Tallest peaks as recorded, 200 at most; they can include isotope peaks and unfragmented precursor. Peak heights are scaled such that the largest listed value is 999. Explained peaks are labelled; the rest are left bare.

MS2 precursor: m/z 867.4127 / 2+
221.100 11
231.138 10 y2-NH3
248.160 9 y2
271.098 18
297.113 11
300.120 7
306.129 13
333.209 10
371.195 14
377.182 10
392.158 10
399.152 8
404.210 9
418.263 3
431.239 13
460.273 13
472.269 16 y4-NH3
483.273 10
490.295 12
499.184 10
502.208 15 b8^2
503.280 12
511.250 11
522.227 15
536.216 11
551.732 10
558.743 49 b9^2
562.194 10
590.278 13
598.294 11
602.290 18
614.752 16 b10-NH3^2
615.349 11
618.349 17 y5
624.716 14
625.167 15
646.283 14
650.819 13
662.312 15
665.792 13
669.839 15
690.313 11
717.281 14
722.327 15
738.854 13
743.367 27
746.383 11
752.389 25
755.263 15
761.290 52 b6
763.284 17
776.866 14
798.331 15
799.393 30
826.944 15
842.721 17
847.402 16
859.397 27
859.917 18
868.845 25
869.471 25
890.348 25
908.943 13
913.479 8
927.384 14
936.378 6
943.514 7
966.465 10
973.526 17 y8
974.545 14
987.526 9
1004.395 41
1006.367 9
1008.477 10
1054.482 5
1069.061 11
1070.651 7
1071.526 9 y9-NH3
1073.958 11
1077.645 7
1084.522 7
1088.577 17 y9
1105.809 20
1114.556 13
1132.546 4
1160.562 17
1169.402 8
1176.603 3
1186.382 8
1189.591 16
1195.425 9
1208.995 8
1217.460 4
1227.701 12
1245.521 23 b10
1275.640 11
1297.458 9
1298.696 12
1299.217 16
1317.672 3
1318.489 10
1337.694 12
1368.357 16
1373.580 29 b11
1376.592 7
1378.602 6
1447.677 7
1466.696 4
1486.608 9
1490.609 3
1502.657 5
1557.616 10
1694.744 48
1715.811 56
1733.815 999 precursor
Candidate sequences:
1. HMETFDQNIEQITK, probability 90%
Formula: C74H116N20O26S; Monoisotopic mass: 1732.8090 Da; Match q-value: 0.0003; Protein match: Dystrophin (Dmd, P11531); Residues: 1682-1695; Protein's organism: Mus musculus

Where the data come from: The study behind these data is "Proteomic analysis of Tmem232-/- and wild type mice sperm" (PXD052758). Organism: Mus musculus. Cleaved with trypsin. Data acquired on timsTOF Pro. Note that fragments of known charge are reported as if singly charged.